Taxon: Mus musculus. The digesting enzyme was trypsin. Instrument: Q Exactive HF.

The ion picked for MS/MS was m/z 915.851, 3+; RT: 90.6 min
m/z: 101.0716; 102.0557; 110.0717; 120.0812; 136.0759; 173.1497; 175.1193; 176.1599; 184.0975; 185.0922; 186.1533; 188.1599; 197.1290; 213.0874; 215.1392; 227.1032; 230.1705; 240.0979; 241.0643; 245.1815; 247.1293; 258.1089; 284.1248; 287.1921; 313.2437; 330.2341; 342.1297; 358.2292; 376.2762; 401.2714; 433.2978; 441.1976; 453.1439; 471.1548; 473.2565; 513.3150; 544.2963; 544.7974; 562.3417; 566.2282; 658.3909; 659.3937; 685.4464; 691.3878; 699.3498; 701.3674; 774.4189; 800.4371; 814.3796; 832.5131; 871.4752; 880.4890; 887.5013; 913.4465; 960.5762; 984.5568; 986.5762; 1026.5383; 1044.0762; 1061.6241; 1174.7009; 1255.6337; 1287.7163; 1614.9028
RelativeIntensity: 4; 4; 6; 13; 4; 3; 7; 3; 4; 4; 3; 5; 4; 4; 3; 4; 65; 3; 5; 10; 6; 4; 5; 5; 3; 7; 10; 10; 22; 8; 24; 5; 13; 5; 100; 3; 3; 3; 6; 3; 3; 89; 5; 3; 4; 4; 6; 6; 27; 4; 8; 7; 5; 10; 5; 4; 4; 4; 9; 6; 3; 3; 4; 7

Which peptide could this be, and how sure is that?
(tmt)-GADPEDVITGAFK(tmt)VLDPEGK(tmt)
Confidence: near certain, 99%

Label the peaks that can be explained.
102.0557 immonium E, 120.0812 immonium F, 185.0922 internal DP-28, 197.1290 internal IT-18, 213.0874 internal DP, 215.1392 internal IT, 227.1032 internal PE, 230.1705 intact tag, 284.1248 internal ADP, 287.1921 b1, 330.2341 a2, 342.1297 internal DPE, 358.2292 b2, 376.2762 y1, 433.2978 y2, 441.1976 internal PEDV, 473.2565 b3, 562.3417 y3, 659.3937 y4, 685.4464 internal K(tmt)VLD, 699.3498 b5, 774.4189 y5, 814.3796 b6, 871.4752 b13-18^2, 880.4890 b13^2, 887.5013 y6, 913.4465 b7, 986.5762 y7, 1026.5383 b8, 1044.0762 b16^2, 1255.6337 b11

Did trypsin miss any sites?
Missed after K13; count 1.

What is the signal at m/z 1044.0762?
The identity of the m/z 1044.0762 peak is b16^2: the first 16 residues (GADPEDVITGAFKVLD), charge 2+.